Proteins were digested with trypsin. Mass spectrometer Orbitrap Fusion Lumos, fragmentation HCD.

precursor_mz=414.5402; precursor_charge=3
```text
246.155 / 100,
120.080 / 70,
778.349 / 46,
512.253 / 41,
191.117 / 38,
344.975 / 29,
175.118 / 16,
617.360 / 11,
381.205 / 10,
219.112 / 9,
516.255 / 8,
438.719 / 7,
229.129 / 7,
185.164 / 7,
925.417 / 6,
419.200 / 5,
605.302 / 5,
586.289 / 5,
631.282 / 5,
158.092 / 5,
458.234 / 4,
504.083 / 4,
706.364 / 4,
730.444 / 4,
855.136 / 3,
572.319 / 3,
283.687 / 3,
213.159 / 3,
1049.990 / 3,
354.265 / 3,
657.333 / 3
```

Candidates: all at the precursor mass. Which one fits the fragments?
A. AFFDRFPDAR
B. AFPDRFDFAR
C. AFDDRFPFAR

The answer is AFFDRFPDAR, option A.

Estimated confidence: secure, 99%
Fragment annotation: immonium F (120.080), y1-NH3 (158.092), y1 (175.118), a2 (191.117), b2 (219.112), y2-NH3 (229.129), y2 (246.155), y6^2 (381.205), int. FDR (419.200), y7^2 (438.719), y4 (458.234), y8^2 (512.253), int. DRFP (516.255), y5 (605.302)